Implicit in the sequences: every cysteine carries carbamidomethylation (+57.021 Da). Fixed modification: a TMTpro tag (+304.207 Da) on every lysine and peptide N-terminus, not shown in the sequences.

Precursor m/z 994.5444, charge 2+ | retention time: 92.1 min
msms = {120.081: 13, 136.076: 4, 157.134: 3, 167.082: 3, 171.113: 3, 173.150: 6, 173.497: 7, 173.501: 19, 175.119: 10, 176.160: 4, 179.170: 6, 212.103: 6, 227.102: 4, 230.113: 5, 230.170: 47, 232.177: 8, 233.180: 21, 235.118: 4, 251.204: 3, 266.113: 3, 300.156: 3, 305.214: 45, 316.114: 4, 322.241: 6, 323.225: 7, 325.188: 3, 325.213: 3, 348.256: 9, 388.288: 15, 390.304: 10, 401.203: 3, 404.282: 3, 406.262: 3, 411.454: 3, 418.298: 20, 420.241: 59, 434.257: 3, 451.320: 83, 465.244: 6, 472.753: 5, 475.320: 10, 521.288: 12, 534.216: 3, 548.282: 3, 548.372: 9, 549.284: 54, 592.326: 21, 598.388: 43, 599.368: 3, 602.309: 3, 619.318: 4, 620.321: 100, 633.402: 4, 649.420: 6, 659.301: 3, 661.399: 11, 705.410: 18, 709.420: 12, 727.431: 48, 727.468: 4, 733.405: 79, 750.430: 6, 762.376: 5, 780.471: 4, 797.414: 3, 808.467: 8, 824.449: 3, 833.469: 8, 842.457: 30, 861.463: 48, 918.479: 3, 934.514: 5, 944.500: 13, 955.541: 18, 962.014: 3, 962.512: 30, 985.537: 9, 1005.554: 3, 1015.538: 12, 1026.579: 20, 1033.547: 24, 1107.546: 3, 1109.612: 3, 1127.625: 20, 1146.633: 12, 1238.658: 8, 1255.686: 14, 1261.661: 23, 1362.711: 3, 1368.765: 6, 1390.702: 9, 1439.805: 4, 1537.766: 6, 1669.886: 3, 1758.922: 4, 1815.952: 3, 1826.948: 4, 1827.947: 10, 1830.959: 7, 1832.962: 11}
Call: DEAIQTALDEFK (prob. 0.99)
PTMs: only the fixed ones
Calculated monoisotopic mass: 1987.0759 Da
Error: -0.8 ppm
Share of listed intensity explained: 70%
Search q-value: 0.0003
From protein: RB1-inducible coiled-coil protein 1 (Rb1cc1, D3ZHK4)
Residues: 1235-1246
Order taken from the database: none
Assigned peaks: imm(F) (120.081), QT-H2O internal (212.103), QT internal (230.113), ALD internal (300.156), whole tag (305.214), TALD internal (401.203), b(1) (420.241), y(1) (451.320), a(2) (521.288), b(2) (549.284), a(3) (592.326), y(2) (598.388), b(3)-H2O (602.309), b(3) (620.321), a(4) (705.410), y(3)-H2O (709.420), y(3) (727.431), b(4) (733.405), y(4)-H2O (824.449), a(5) (833.469), y(4) (842.457), b(5) (861.463), a(6) (934.514), b(6)-H2O (944.500), y(5) (955.541), b(6) (962.512), prec-H2O(2+) (985.537), a(7) (1005.554), b(7)-H2O (1015.538), y(6) (1026.579), b(7) (1033.547), y(7)-H2O (1109.612), y(7) (1127.625), b(8) (1146.633), y(8)-NH3 (1238.658), y(8) (1255.686), b(9) (1261.661), a(10) (1362.711), y(9) (1368.765), b(10) (1390.702), y(10) (1439.805), b(11) (1537.766)

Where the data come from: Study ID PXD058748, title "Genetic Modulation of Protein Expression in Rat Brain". organism=Rattus norvegicus. Conditions of this sample: material: whole brain. The proteins underwent trypsin digestion. Mass spectrometer: Orbitrap Fusion. Fragmentation method: HCD.